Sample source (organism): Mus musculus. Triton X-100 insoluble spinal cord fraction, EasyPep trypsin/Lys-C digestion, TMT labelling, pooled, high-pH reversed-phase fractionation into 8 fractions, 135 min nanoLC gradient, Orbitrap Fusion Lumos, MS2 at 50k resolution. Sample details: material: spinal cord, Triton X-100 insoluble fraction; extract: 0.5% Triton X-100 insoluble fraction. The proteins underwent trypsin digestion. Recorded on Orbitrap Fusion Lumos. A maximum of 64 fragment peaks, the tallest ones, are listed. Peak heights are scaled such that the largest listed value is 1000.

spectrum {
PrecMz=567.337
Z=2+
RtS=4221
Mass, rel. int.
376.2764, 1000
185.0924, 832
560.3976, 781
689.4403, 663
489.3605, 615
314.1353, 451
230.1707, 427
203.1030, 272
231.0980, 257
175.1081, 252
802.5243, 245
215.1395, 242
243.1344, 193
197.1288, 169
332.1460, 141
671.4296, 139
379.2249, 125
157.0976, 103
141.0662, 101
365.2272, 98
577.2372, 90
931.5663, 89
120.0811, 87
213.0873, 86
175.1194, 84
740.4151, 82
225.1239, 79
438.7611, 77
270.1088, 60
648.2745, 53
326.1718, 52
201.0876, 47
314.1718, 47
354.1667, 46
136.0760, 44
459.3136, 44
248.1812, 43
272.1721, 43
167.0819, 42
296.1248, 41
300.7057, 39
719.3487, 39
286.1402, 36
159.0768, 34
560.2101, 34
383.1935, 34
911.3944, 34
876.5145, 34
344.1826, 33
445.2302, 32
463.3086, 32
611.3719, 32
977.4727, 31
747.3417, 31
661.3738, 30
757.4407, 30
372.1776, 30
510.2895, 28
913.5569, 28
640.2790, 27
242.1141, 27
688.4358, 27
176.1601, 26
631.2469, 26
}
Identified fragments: y1 +K[+229.1629] (376.2764); y2 +L (489.3605); y3 +A (560.3976); y4 +E (689.4403); y5 +L (802.5243); y6 +E (931.5663); b2 +TT (203.1030); b3 +E (332.1460); b4 +L (445.2302); y4-H2O (671.4296); y6-H2O (913.5569); b2-H2O (185.0924); b3-H2O (314.1353); a2 (175.1081); internal EA (201.0876); internal TE-H2O (213.0873); internal EL-CO (215.1395); internal EL-H2O (225.1239); internal TE (231.0980); internal EL (243.1344); internal LEA (314.1718); internal TEL-H2O (326.1718); internal TEL (344.1826); internal ELE-H2O (354.1667); internal ELE (372.1776); whole tag (230.1707)
Assignment: TTELEALK[+229.1629]
Confidence: 0.99
PTMs: a TMT 6/10/11-plex tag on K8
Monoisotopic mass: 1132.6542 Da
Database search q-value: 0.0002